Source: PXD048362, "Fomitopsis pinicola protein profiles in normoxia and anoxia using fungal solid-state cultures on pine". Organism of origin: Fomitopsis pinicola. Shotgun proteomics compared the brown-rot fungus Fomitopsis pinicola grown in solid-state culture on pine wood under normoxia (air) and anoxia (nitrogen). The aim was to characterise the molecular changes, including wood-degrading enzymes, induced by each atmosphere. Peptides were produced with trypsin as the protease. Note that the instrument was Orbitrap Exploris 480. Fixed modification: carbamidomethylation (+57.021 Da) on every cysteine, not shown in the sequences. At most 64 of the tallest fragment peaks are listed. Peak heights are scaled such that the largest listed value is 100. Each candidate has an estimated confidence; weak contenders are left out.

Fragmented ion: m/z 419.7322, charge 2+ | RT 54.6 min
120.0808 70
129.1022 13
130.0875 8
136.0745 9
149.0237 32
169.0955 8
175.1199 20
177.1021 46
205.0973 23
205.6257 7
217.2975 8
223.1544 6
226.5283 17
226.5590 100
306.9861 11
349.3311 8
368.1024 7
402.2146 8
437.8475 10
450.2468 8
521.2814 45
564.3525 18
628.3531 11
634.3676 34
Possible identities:
* GFLAQFR	probable, 95%
Modifications: none
Chemical formula: C40H59N11O9
Monoisotopic mass: 837.4497 Da
Share of listed intensity explained: 47%
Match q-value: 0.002
Observed mass: 837.450 Da
Peak labels: 120.0808: F immonium; 175.1199: y1; 177.1021: a2; 205.0973: b2; 450.2468: y3; 521.2814: y4; 634.3676: y5